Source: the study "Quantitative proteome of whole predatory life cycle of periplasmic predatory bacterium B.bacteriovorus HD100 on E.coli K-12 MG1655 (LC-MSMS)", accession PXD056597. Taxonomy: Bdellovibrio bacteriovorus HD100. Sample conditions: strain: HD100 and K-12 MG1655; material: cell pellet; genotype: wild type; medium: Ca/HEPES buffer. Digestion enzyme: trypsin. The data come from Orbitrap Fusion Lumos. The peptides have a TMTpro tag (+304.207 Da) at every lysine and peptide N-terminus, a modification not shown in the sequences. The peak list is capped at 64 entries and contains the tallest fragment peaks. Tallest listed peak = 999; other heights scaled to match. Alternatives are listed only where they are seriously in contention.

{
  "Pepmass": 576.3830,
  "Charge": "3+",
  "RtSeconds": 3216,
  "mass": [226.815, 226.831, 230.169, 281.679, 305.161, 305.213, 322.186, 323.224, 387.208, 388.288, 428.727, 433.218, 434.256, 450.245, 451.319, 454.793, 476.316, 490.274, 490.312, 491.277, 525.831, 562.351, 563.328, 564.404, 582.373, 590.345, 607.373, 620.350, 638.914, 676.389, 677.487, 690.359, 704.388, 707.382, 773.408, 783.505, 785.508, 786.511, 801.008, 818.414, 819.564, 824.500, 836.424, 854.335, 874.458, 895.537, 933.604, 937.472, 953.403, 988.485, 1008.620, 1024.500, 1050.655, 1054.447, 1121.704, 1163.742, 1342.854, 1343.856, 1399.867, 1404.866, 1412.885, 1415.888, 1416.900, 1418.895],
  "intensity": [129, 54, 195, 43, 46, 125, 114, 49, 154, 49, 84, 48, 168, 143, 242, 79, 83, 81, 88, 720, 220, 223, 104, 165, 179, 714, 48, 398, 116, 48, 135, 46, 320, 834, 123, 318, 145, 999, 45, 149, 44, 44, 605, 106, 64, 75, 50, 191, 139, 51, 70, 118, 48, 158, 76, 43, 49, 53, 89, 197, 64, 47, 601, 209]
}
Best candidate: GKNAALLK (prob. 0.90)
Modified residues: only the fixed ones; Formula: C60[13C]21H142N14[15N]6O19; Monoisotopic mass: 1726.1287 Da; Error: -0.9 ppm; Intensity explained: 14%; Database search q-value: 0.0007; Protein: RNA polymerase sigma factor (fliA, Q6MI54); Location: 2-9; Observed mass: 1726.127 Da
Explained peaks: 305.21 [tag ion]; 451.32 [y1]; 454.79 [b3(2+)]; 490.31 [b4(2+)]; 525.83 [b5(2+)]; 564.40 [y2]; 582.37 [b6(2+)]; 638.91 [b7(2+)]; 677.49 [y3]; 819.56 [y5]; 933.60 [y6]; 1050.66 [b5]; 1163.74 [b6]
Further peaks fit a co-eluting peptide: EGVNSTESGLQFR, charge 3, m/z 576.63; its peaks: 322.19 [y2]; 450.25 [y3]; 491.28 [b2]; 563.33 [y4]; 590.35 [b3]; 620.35 [y5]; 704.39 [b4]; 707.38 [y6]; 836.42 [y7]; 937.47 [y8]; 1024.50 [y9]